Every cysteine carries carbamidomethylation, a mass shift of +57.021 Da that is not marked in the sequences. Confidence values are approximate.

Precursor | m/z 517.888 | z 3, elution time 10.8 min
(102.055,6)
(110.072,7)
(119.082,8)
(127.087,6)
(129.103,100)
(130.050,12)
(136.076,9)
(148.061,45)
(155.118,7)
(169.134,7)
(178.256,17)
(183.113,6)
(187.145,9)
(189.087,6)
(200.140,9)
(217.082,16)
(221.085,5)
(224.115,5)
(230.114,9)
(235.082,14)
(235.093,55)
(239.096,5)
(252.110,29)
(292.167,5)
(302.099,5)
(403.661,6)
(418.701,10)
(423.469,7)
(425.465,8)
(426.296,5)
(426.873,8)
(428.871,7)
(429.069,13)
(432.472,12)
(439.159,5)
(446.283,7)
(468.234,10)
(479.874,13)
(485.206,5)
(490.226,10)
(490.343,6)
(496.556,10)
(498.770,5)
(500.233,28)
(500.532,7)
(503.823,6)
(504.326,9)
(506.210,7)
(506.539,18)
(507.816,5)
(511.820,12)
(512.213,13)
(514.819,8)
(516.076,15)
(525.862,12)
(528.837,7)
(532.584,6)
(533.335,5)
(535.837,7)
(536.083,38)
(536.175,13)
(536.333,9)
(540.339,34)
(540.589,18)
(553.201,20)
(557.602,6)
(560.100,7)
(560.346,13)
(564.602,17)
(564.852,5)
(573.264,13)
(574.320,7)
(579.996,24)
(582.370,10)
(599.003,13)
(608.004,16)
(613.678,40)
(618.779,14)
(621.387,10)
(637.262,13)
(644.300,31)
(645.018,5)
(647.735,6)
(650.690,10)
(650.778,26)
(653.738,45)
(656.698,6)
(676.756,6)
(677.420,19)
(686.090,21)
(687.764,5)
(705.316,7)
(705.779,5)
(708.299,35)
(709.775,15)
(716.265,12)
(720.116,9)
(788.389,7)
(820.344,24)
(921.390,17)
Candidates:
#1 NHGEDYKAM[Oxidation]ARDE (confidence 0.99)
Chemical formula: C62H94N20O25S
Theoretical neutral mass: 1550.6420 Da
Explained intensity: 30%
Bond coverage: 8 of 12
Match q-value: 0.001
From protein: Nucleolar protein 16 (NOP16, Q9Y3C1)
Protein positions: 125-137
Protein's organism: Homo sapiens
Stretches of unproven order: G3-D5, A10-D12
Assignments: 102.06 = immonium E | 110.07 = immonium H | 130.05 = y1-H2O | 136.08 = immonium Y | 148.06 = y1 | 224.12 = a2 | 235.08 = b2-NH3 | 252.11 = b2 | 302.10 = int GED | 418.70 = y7++ | 439.16 = int HGED | 468.23 = y8-CH4SO++ | 479.87 = y12+++ | 490.23 = y4 | 496.56 = prec-CH4SO+++ | 500.23 = y8++ | 512.21 = prec-NH3+++ | 536.18 = b5-NH3 | 553.20 = b5 | 573.26 = y5-CH4SO | 618.78 = y11-CH4SO++ | 637.26 = y5 | 644.30 = y6-CH4SO | 650.78 = y11++ | 708.30 = y6 | 716.27 = b6

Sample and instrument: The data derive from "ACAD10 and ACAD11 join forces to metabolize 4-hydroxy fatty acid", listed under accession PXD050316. Sample species: Homo sapiens. The study examines how ACAD10 and ACAD11 metabolize 4-hydroxy fatty acids and how ACAD10 is internally cleaved during maturation. This dataset contains proteomic analysis of HA-tagged ACAD10 pulled down from HepG2 cells, used to map the internal cleavage site of ACAD10 by searching with trypsin or GluC (semi-specific) digestion settings. Conditions of this sample: material: cell lysate affinity pull-down; extract: anti-HA pull-down. enzyme=Glu-C. Tandem mass spectra were obtained on Orbitrap Fusion Lumos by means of HCD fragmentation.